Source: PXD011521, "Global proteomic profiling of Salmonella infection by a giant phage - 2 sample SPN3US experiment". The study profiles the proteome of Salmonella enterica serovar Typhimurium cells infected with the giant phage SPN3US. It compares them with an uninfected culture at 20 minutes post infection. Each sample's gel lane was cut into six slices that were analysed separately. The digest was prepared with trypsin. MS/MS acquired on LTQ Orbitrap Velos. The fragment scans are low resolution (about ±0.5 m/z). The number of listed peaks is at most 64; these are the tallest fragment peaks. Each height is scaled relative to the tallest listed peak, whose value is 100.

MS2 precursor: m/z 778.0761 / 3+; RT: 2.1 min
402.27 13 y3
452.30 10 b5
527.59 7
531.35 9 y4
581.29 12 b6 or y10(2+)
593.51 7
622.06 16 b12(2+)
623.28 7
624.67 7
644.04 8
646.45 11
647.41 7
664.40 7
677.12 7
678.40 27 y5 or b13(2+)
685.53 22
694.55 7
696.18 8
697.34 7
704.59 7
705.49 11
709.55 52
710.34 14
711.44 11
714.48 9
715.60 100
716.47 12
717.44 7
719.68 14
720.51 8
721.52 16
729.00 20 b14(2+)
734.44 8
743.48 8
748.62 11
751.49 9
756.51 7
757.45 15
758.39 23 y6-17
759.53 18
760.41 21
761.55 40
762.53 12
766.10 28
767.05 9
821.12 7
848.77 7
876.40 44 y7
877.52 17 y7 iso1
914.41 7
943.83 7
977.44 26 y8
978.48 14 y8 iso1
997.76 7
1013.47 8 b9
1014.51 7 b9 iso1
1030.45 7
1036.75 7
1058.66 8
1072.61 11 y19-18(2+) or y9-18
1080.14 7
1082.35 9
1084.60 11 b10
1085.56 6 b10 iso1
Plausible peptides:
1. GIPALEEW[+3.9949]LASALTTPFEVQR (moderate, 80%)
Neutral mass: 2331.206 Da